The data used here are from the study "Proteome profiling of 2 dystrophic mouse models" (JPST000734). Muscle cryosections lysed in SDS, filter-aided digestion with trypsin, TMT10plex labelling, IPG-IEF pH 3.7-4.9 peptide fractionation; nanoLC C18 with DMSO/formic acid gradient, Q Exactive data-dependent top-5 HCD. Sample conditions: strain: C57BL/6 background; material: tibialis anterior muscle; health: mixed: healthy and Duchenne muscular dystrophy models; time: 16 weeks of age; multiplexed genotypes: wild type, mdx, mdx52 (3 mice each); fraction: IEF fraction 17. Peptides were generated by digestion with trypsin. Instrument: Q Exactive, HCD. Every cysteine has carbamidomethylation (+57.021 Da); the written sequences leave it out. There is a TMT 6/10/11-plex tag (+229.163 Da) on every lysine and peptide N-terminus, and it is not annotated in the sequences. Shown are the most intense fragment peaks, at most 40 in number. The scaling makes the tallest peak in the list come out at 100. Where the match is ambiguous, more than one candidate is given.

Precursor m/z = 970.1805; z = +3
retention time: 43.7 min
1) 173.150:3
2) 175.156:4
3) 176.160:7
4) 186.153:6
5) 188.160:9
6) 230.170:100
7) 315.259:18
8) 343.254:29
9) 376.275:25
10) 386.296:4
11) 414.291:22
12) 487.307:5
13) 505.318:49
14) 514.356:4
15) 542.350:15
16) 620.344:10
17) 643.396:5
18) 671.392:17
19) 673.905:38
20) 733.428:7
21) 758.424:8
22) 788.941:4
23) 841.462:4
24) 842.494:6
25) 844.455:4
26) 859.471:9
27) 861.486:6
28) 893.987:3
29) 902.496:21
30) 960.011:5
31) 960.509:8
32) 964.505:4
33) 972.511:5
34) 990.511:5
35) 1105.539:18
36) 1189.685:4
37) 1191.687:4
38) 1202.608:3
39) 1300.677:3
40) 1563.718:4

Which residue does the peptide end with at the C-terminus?
K = lysine.

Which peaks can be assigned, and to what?
376.28 y1 +K | 505.32 y2 +E | 620.34 y3 +D | 733.43 y4 +L | 861.49 y5 +Q | 673.91 y7++ +KQ | 902.50 y11++ | 960.01 y12++ +D | 343.25 b1 +L | 414.29 b2 +A | 542.35 b3 +Q | 671.39 b4 +E | 758.42 b5 +S | 859.47 b6 +T | 990.51 b7 +M | 1105.54 b8 +D | 1202.61 b17++ | 487.31 y2-H2O | 844.46 y5-NH3 | 893.99 y11-NH3++ | 841.46 b6-H2O | 315.26 a1 | 386.30 a2 | 514.36 a3 | 643.40 a4 | 964.51 prec-NH3+++ | 230.17 whole tag | 960.51 y12++ iso1

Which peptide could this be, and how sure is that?
- LAQESTMDVENDKQQLDEK: confident

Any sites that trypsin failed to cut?
1 (after K13).

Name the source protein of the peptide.
Myosin-1 (Myh1, Q5SX40), residues 1068 to 1086.

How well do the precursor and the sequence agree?
Calculated m/z 970.1774 implies an error of +3.2 ppm.

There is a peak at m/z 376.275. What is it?
The ion y1 accounts for m/z 376.275: the last residue (K), charge 1+.